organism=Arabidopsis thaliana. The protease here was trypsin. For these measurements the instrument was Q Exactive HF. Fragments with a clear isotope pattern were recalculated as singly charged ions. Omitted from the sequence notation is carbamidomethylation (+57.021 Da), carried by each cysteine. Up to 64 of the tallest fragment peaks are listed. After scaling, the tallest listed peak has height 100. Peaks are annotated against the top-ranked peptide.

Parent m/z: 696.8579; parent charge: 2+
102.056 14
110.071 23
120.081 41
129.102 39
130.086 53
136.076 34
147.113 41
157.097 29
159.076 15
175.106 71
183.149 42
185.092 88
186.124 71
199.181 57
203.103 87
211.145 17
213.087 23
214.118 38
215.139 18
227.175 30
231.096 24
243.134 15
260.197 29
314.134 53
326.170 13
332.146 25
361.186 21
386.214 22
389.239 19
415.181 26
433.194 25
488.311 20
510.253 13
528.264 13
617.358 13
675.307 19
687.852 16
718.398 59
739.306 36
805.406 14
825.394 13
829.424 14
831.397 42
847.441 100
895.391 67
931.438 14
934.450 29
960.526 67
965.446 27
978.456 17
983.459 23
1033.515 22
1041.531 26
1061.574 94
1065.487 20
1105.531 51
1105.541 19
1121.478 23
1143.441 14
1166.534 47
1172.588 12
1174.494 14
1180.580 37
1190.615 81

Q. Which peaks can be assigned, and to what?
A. 147.11 (y1 +K) | 260.20 (y2 +I) | 389.24 (y3 +E) | 488.31 (y4 +V) | 718.40 (y6 +TE) | 847.44 (y7 +E) | 960.53 (y8 +L) | 1061.57 (y9 +T) | 1190.62 (y10 +E) | 203.10 (b2 +TT) | 332.15 (b3 +E) | 433.19 (b4 +T) | 129.10 (y1-H2O) | 130.09 (y1-NH3) | 829.42 (y7-H2O) | 185.09 (b2-H2O) | 314.13 (b3-H2O) | 415.18 (b4-H2O) | 528.26 (b5-H2O) | 175.11 (a2) | 687.85 (parent-H2O(2+)) | 213.09 (int(TE-H2O)) | 215.14 (int(TL)) | 231.10 (int(TE)) | 243.13 (int(LE)) | 102.06 (imm. E)

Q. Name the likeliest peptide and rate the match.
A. TTETLETEVEIK
Estimated probability: 99%
Not ruled out: none found

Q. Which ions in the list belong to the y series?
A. y1, y2, y3, y4, y6, y7, y8, y9 and y10.